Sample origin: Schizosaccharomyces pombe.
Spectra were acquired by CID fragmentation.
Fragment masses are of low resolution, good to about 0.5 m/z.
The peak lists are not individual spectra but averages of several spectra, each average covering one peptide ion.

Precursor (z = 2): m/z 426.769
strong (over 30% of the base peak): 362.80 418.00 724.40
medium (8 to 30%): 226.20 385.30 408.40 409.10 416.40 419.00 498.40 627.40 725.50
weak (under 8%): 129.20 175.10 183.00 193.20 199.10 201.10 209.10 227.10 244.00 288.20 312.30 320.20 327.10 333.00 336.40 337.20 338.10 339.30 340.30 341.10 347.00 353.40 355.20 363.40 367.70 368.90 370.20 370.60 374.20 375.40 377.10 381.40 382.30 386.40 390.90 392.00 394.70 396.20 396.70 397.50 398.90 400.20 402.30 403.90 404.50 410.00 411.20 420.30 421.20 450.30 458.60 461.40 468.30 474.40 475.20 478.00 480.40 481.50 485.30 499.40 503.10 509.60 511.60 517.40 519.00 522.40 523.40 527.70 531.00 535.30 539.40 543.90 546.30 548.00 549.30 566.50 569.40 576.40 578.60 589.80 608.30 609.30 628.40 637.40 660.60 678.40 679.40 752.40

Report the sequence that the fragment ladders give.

Given a precursor m/z of 426.769 and a charge of 2+, the neutral mass equals 851.523 Da.

y series (read from the C-terminus; start 19.018, water plus a proton):
y1 175.10: +156.08 = R
y3 385.30: +210.20 = a gap, perhaps L/I + P
y4 498.40: +113.10 = L/I
y5 627.40: +129.00 = E
y6 724.40: +97.00 = P
From the final y ion to the full peptide (MH+): 128.13 = K/Q

b ions read from the N-terminal end; the starting point is a proton (1.007):
b2 226.20: +225.19 = a gap, perhaps K/Q + P
b3 355.20: +129.00 = E
b4 468.30: +113.10 = L/I
b6 678.40: +210.10 = a gap, perhaps L/I + P
Step from the last b ion to MH+ less water: 156.12 = R

Result: (K/Q)PEL[210.10]R, incomplete where a mass is shown. Leu and Ile weigh the same, so both are written L.

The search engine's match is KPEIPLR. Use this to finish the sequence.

The gap of 210.10 is PL, calculated 210.137.
Whole peptide: calculated 851.523 Da, measured 851.523.

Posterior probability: 0.99
Peak labels: 175.10 y1, 209.10 b2-NH3, 226.20 b2, 337.20 b3-H2O, 355.20 b3, 362.80 y6++, 385.30 y3, 386.40 y3 13C, 418.00 prec-H2O++, 450.30 b4-H2O, 468.30 b4, 498.40 y4, 499.40 y4 13C, 627.40 y5, 628.40 y5 13C, 678.40 b6, 679.40 b6 13C, 724.40 y6, 725.50 y6 13C